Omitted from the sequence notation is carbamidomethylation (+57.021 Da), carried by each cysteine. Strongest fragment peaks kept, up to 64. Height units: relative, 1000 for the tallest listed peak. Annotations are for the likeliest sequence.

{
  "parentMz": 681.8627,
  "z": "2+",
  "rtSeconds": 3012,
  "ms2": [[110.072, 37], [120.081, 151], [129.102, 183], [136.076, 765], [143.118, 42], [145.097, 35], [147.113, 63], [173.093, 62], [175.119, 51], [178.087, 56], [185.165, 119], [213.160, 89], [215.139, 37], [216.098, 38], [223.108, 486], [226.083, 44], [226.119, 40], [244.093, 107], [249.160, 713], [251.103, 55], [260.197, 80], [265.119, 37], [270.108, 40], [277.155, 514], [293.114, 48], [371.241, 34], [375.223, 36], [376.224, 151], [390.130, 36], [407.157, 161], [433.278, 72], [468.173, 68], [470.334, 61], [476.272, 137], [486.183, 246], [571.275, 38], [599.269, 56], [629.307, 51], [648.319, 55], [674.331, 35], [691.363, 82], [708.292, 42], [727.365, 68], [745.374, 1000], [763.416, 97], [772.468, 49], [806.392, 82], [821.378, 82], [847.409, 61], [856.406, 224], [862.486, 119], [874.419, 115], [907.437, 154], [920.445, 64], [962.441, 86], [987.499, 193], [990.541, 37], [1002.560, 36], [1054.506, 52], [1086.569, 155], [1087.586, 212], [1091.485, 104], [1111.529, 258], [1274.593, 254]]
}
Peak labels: 129.10 y1-H2O, 136.08 imm Y, 147.11 y1, 185.17 internal IV-CO, 213.16 internal IV, 249.16 a2, 260.20 y2, 270.11 internal PGD, 277.16 b2, 375.22 y3, 376.22 b3, 476.27 y4, 486.18 internal PGDTD, 599.27 internal PGDTDL, 648.32 y6, 727.37 y7-H2O, 745.37 y7, 856.41 y8-H2O, 874.42 y8, 987.50 y9, 1086.57 y10
Candidate: YIVIEPGDTDLK
Conf.: 0.99
Monoisotopic mass: 1361.7078 Da; Precursor error: +2.2 ppm; Share of listed intensity explained: 57%; Cleavages seen: 9 of 11; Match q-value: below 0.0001; Source protein: DNA-directed RNA polymerase subunit beta' (rpoC, A0AAE6M8H3); Position in protein: 134-145; Precursor neutral mass: 1361.711 Da; Order taken from the database: Y1-I2, G7-D8
Probable second peptide in the scan: SYNEYIYGFTDEETGKK [z=3] - 251.10 b2, 433.28 y4, 691.36 y6, 806.39 y7, 907.44 y8, 1054.51 y9, 1111.53 y10, 1274.59 y11

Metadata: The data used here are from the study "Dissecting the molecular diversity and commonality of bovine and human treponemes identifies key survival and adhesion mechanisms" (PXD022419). Conditions of this sample: organism: Treponema phagedenis; material: cell pellet. Peptides were generated by digestion with trypsin. The measurements were made on Q Exactive.